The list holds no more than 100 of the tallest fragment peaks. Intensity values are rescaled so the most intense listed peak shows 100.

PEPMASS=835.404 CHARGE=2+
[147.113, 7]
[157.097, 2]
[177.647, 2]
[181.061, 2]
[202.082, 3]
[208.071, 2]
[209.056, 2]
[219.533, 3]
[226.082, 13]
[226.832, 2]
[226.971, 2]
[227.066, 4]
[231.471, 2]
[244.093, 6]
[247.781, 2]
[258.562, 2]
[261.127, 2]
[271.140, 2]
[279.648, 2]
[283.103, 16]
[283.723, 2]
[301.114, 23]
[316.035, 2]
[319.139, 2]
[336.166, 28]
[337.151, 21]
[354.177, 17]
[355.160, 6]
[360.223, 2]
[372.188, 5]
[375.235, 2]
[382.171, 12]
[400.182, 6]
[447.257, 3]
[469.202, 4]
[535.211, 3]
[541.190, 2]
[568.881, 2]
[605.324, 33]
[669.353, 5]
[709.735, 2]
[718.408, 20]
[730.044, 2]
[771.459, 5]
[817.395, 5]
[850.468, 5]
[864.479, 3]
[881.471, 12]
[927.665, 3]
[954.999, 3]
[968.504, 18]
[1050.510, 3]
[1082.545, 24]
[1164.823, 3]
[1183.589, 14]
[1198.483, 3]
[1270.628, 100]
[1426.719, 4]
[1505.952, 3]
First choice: ENGVSTNSYLGTSNVK
Estimated confidence: secure, 99%
PTMs: none | Intensity explained: 68% | Bonds covered: 12 of 15 | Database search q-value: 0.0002 | Protein: Replication factor C subunit 1 (Rfc1, P35601)
Marked peaks:
* 147.113 = y1
* 157.097 = int. GV
* 202.082 = int. NS
* 226.082 = b2-H2O
* 227.066 = b2-NH3
* 244.093 = b2
* 271.140 = int. NGV
* 283.103 = b3-H2O
* 301.114 = b3
* 360.223 = y3
* 372.188 = a4
* 382.171 = b4-H2O
* 400.182 = b4
* 447.257 = y4
* 469.202 = b5-H2O
* 605.324 = y6
* 718.408 = y7
* 881.471 = y8
* 968.504 = y9
* 1082.545 = y10
* 1183.589 = y11
* 1270.628 = y12
* 1426.719 = y14

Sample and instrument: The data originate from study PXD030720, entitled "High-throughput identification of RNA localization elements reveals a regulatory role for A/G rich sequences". Source species: Mus musculus. The proteins had been digested by trypsin. Spectra were acquired on Q Exactive HF. These are deconvoluted peaks, so an ion of higher charge, the precursor included, can appear at its 1+ m/z.